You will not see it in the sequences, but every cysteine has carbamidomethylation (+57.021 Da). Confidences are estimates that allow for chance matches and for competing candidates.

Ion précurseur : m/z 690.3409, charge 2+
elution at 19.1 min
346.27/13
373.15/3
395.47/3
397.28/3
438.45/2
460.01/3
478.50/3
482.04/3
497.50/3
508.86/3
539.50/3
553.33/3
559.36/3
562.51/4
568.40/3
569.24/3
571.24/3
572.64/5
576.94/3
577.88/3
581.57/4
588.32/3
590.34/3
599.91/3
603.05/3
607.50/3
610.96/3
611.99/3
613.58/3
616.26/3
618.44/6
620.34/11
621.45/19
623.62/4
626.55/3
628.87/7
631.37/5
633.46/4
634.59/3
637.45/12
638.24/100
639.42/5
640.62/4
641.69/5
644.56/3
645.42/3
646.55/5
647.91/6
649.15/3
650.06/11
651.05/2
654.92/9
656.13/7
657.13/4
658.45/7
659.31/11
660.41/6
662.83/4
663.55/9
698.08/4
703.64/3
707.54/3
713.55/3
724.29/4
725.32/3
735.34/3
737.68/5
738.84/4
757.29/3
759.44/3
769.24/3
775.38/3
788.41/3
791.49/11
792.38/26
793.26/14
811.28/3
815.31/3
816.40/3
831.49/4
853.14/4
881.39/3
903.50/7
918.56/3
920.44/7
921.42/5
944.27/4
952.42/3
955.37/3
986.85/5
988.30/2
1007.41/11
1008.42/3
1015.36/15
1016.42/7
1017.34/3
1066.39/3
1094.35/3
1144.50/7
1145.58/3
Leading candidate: IGDSSQGDNNLQK[Label:2H(4)] (prob. 90%)
PTMs: a SILAC label on K13
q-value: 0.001
Source protein: Ubiquitin-protein ligase E3A (UBE3A, Q05086)
Location: 214-226
Organism: Homo sapiens
Observed mass: 1378.667 Da
Order not shown by the fragments: I1-S4, L11-K13
Marked peaks:
b4+: 373.15
b6-NH3+: 571.24
b6+: 588.32
y5+: 620.34
y6+: 735.34
y7+: 792.38
y7+ M+1: 793.26
y8+: 920.44
y8+ M+1: 921.42
b10+: 988.30
y9+: 1007.41
y9+ M+1: 1008.42

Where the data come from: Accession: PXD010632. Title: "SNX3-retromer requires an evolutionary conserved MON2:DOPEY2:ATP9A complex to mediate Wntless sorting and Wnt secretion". The sample was taken from Homo sapiens. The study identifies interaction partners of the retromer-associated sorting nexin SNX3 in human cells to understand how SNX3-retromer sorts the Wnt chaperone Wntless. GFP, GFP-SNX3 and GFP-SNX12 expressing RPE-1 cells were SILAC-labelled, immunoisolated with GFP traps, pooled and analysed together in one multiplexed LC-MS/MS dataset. The sample: strain: RPE-1; material: cell lysate; extract: GFP nanotrap immunoprecipitation; silac channels: GFP (light), GFP-SNX3 (medium), GFP-SNX12 (heavy). Proteins were subjected to digestion with trypsin. Run on LTQ Orbitrap Velos, fragmented with CID. MS2 resolution: low (0.5 m/z tolerance).